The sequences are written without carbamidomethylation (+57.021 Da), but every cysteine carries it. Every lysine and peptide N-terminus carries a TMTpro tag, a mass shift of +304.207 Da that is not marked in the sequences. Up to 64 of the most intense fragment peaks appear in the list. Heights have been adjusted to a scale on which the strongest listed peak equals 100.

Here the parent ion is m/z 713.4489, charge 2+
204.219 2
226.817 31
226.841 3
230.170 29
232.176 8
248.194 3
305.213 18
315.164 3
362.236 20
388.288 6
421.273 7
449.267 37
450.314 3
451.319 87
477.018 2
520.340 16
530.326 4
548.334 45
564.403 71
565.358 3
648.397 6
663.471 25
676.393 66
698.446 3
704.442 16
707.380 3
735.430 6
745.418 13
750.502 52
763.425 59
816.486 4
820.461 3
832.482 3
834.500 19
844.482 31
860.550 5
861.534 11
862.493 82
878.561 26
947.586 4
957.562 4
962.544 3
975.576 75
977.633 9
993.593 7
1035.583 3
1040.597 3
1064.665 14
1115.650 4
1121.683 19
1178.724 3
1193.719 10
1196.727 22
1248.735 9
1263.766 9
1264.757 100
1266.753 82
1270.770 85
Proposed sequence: GSVQSVIK
Match confidence: almost certain
Monoisotopic mass: 1424.8848 Da; Mass error: -1.1 ppm; Explained intensity: 64%; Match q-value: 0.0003; From protein: Carboxyl-terminal protease (ctpA, Q6MRC0); Position in protein: 324-331; Taxon: Bdellovibrio bacteriovorus; Order not fixed by the main ion series: none
Assigned peaks:
204.219 2 ?
226.817 31 ?
226.841 3 ?
230.170 29 ?
232.176 8 ?
248.194 3 ?
305.213 18 intact tag
315.164 3 int(SVQ)
362.236 20 b1+
388.288 6 ?
421.273 7 a2+
449.267 37 b2+
450.314 3 ?
451.319 87 y1+
477.018 2 ?
520.340 16 a3+
530.326 4 b3-H2O+
548.334 45 b3+
564.403 71 y2+
565.358 3 ?
648.397 6 a4+
663.471 25 y3+
676.393 66 b4+
698.446 3 ?
704.442 16 precursor-H2O++
707.380 3 ?
735.430 6 a5+
745.418 13 b5-H2O+
750.502 52 y4+
763.425 59 b5+
816.486 4 ?
820.461 3 ?
832.482 3 ?
834.500 19 a6+
844.482 31 b6-H2O+
860.550 5 y5-H2O+
861.534 11 y5-NH3+
862.493 82 b6+
878.561 26 y5+
947.586 4 a7+
957.562 4 b7-H2O+
962.544 3 ?
975.576 75 b7+
977.633 9 y6+
993.593 7 ?
1035.583 3 ?
1040.597 3 ?
1064.665 14 y7+
1115.650 4 ?
1121.683 19 ?
1178.724 3 ?
1193.719 10 ?
1196.727 22 ?
1248.735 9 ?
1263.766 9 ?
1264.757 100 ?
1266.753 82 ?
1270.770 85 ?

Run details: The biological material was derived from Bdellovibrio bacteriovorus HD100. Sample conditions: strain: HD100 and K-12 MG1655; material: cell pellet; genotype: wild type; medium: Ca/HEPES buffer. The proteins underwent trypsin digestion. Spectra were acquired on Orbitrap Fusion Lumos.